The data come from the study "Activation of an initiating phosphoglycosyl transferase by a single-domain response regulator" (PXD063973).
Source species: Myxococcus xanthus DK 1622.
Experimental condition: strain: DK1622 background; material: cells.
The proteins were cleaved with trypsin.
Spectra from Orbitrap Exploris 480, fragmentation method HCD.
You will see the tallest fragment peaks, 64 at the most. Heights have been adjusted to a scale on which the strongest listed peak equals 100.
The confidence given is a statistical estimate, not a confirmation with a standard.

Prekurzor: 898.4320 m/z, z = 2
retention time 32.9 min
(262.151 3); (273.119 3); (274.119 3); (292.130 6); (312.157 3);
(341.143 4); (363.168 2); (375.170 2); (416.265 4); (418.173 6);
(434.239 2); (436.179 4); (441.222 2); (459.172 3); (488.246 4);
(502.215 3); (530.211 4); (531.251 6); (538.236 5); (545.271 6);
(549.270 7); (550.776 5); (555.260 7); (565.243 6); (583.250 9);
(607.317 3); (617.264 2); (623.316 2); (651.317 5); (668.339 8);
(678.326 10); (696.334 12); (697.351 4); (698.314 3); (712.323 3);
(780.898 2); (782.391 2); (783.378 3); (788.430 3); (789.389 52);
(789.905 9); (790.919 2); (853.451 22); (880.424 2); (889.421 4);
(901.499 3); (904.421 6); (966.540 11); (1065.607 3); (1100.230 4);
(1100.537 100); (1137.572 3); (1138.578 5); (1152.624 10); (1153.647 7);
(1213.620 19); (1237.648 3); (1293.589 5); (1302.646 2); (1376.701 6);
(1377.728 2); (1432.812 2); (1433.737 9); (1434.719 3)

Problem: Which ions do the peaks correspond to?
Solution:
| m/z | ion |
|---|---|
| 262.151 | y2 +SR |
| 488.246 | y4 +PE |
| 545.271 | y5 +G |
| 789.389 | y7 +PF |
| 904.421 | y8 +D |
| 1100.537 | y10 +PV |
| 550.776 | y10^2+ |
| 1213.620 | y11 +L |
| 607.317 | y11^2+ |
| 1376.701 | y12 +Y |
| 292.130 | b3 +FSG |
| 363.168 | b4 +A |
| 583.250 | b6 +GY |
| 696.334 | b7 +L |
| 274.119 | b3-18 |
| 565.243 | b6-18 |
| 678.326 | b7-18 |
| 555.260 | a6 |
| 668.339 | a7 |
| 889.421 | parent-18^2+ |
| 273.119 | internal SGAG |
| 312.157 | internal PVD |

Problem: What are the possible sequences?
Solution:
1. FSGAGYLPVDPFGPESR [almost certain]

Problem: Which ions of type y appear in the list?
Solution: y2, y4, y5, y7, y8, y10, y11 and y12.

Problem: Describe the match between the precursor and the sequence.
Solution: The mass error is -4.6 ppm, as the calculated m/z is 898.4361.

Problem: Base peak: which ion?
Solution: It is y10 at m/z 1100.537: the last 10 residues (PVDPFGPESR), charge 1+.

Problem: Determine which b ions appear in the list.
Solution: b3, b4, b6 and b7.